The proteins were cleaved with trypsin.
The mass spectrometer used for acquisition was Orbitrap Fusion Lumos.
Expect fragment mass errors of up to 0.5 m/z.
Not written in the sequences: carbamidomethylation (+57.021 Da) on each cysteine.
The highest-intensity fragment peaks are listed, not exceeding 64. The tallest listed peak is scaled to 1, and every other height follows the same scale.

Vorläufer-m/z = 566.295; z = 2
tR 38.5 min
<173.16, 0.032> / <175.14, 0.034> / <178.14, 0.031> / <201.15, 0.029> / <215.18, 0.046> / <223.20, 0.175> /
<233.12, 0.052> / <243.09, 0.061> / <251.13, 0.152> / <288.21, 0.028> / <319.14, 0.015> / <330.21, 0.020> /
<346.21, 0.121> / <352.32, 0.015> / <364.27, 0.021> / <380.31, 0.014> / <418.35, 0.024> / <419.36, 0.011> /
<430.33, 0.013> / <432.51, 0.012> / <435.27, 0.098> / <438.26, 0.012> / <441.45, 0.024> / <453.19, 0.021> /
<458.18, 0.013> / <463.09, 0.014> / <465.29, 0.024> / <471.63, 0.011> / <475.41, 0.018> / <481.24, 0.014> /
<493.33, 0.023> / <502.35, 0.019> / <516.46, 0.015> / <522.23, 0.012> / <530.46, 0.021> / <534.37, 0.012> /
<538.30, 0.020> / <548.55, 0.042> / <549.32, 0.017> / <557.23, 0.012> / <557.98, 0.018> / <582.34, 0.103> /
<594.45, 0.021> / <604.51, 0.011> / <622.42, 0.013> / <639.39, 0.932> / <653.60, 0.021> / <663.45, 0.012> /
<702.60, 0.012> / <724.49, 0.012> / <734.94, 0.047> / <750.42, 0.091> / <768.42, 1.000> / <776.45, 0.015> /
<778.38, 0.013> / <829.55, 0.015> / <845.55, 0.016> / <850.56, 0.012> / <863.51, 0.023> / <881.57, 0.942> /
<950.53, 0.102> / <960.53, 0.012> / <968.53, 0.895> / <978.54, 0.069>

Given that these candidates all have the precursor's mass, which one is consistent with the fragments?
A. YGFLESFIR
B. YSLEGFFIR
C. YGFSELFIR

B, peptide YSLEGFFIR. Matched b and y ions: 6 for A, 12 for B and 5 for C.

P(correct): 0.99
Fragment annotation:
  768.42 y6
  881.57 y7
  639.39 y5
  968.53 y8
  223.20 a2
  251.13 b2
  346.21 b3-H2O
  582.34 y4
  950.53 y8-H2O
  435.27 y3
  750.42 y6-H2O
  233.12 b2-H2O
  175.14 y1
  288.21 y2
  465.29 a4
  418.35 y3-NH3
  441.45 y7(2+)
  493.33 b4
  863.51 y7-H2O
  364.27 b3